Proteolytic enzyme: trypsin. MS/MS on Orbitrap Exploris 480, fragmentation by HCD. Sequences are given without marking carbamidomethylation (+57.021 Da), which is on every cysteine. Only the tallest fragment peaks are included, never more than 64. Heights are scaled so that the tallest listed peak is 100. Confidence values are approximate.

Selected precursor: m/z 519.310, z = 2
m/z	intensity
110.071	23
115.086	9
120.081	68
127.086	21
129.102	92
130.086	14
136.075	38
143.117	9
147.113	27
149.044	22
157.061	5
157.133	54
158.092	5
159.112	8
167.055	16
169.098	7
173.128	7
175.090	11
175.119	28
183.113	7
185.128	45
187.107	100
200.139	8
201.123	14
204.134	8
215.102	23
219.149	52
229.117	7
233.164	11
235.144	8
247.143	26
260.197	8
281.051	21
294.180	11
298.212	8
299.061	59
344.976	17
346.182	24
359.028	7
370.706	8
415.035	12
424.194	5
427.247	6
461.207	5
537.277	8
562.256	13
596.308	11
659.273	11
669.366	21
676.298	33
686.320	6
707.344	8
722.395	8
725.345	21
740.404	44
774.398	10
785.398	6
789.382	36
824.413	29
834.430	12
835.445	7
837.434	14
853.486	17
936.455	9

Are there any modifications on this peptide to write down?
No, there is none to report.

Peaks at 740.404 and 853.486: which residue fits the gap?
The match is leucine or isoleucine (L/I): gap 113.082, residue mass 113.084.

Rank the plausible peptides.
1. ALIAGGHTLGK, high, 99%

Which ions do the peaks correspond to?
147.113 [y1]; 204.134 [y2]; 669.366 [y7]; 740.404 [y8]; 370.706 [y8++]; 853.486 [y9]; 427.247 [y9++]; 185.128 [b2]; 298.212 [b3]; 129.102 [y1-H2O]; 130.086 [y1-NH3]; 187.107 [y2-NH3]; 722.395 [y8-H2O]; 157.133 [a2]; 110.071 [Imm-H]

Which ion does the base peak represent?
The ion observed at m/z 187.107 is y2-NH3. It represents the last 2 residues (GK), charge 1+ after loss of ammonia.

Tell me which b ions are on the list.
b2 and b3.